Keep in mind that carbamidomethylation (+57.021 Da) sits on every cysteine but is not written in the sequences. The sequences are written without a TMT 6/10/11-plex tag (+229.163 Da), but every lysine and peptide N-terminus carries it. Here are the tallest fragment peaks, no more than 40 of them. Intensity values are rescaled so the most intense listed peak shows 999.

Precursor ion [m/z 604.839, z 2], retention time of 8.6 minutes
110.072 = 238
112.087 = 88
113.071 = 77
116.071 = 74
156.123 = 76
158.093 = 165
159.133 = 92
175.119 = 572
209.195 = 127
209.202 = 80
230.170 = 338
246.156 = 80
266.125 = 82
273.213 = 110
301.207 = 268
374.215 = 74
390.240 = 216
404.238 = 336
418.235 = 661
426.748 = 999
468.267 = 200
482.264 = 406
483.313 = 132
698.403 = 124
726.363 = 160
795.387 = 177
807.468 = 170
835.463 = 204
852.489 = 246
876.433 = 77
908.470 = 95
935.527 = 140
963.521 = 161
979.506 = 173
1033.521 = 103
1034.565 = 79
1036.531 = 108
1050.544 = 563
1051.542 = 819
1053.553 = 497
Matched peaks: 110.072 [imm H], 112.087 [imm R-17], 158.093 [y1-17], 175.119 [y1], 230.170 [cleaved tag], 246.156 [y2], 273.213 [a1], 301.207 [b1], 374.215 [y3], 418.235 [b6^2+], 482.264 [b7^2+], 483.313 [b3], 698.403 [b5], 726.363 [y6], 795.387 [y7], 807.468 [a6], 835.463 [b6], 908.470 [y8], 935.527 [a7], 963.521 [b7], 1034.565 [b8]
Proposed sequence: ALS(-18.01)SQHQAR
ID confidence: strong
PTMs: dehydration on S3 | Formula: C48[13C]4H86N17[15N]O15 | Theoretical neutral mass: 1207.6625 Da | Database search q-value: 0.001 | Protein: Endoplasmic reticulum chaperone BiP (HSPA5, P11021) | Protein positions: 298-306 | Measured neutral mass: 1207.663 Da | Order taken from the database: S4-Q5

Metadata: This one is from Homo sapiens. Conditions of this sample: run type: fraction series; material: cells; fraction: 8. Proteins were subjected to digestion with trypsin. The spectra come from Q Exactive HF, and fragmentation was by HCD.